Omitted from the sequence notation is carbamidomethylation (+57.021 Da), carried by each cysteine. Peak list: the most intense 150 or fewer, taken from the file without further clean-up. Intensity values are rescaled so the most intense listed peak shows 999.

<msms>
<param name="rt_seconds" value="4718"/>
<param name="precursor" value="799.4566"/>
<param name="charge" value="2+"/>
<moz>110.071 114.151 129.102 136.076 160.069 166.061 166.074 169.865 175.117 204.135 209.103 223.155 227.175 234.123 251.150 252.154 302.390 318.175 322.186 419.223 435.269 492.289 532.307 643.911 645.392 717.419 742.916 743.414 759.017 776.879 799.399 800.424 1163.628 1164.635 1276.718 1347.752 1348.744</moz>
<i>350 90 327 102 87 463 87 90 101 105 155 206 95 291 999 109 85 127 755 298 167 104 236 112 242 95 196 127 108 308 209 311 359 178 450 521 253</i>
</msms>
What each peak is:
204.14,y2+
318.18,y4+
419.22,y5+
532.31,y6+
645.39,y7+
1163.63,y12+
1276.72,y13+
1347.75,y14+
742.92,y15++
251.15,b2+
322.19,b3+
435.27,b4+
492.29,b5+
129.10,y1-H2O+
223.16,a2+
209.10,int(HA)
227.18,int(LI)
110.07,immonium H
136.08,immonium Y
252.15,b2+ iso1
743.41,y15++ iso1
1164.64,y12+ iso1
1348.74,y14+ iso1
Peptide: IHALGAQYVLITGGGK
ID confidence: 0.99
Modifications: none | Chemical formula: C73H120N20O20 | Error: -0.1 ppm | Explained intensity: 73% | Bonds covered: 10 of 15 | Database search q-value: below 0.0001 | Source protein: pyridoxal kinase (BATR1942_16900, A0ABM5M2L7) | Organism: Bacillus atrophaeus | Order taken from the database: A6-V9, G15-K16

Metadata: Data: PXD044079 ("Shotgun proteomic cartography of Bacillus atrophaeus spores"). The sample was taken from Bacillus atrophaeus ATCC 9372. Experimental condition: strain: ATCC 9372; material: spores; extract: SDS-PAGE single band, trypsin digest. Proteins were proteolysed with trypsin. Run on Q Exactive HF.